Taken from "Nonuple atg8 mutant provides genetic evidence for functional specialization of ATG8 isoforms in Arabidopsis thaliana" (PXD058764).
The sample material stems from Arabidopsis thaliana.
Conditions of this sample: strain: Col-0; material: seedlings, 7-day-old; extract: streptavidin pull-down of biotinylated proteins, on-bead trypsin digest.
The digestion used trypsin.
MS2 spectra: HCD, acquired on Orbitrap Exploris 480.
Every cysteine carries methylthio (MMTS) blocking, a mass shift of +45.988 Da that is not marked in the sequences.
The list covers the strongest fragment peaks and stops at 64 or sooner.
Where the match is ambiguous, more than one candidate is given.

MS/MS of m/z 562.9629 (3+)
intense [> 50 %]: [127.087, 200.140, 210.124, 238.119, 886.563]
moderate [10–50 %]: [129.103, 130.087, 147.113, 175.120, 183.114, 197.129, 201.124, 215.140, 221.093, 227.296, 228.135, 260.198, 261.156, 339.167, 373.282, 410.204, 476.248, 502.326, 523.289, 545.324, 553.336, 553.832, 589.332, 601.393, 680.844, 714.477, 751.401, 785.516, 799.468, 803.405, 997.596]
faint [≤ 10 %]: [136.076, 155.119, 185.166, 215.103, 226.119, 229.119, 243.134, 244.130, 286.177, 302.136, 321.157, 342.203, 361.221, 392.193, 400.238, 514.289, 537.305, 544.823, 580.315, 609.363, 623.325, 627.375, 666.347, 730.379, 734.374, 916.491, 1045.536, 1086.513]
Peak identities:
ion	m/z
y1+ +K	147.113
y2+ +N	261.156
y4+ +YI	537.305
y5+ +E	666.347
y6+ +H	803.405
y7+ +L	916.491
y8+ +E	1045.536
y10++ +SL	623.325
y11++ +D	680.844
y12++ +V	730.379
b2+ +NL	228.135
y1-H2O+	129.103
y1-NH3+	130.087
y2-NH3+	244.130
b2-H2O+	210.124
a2+	200.140
int(VDS)	302.136
imm. Y	136.076
Likeliest peptide: NLVDSLELHEYINK, 0.99
Modifications: none
Formula: C75H119N19O25
Share of listed intensity explained: 33%
Bond coverage: 10 of 13
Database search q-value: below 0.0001
Residues the ladder does not order: N1-L2, S5-L6, Y11-I12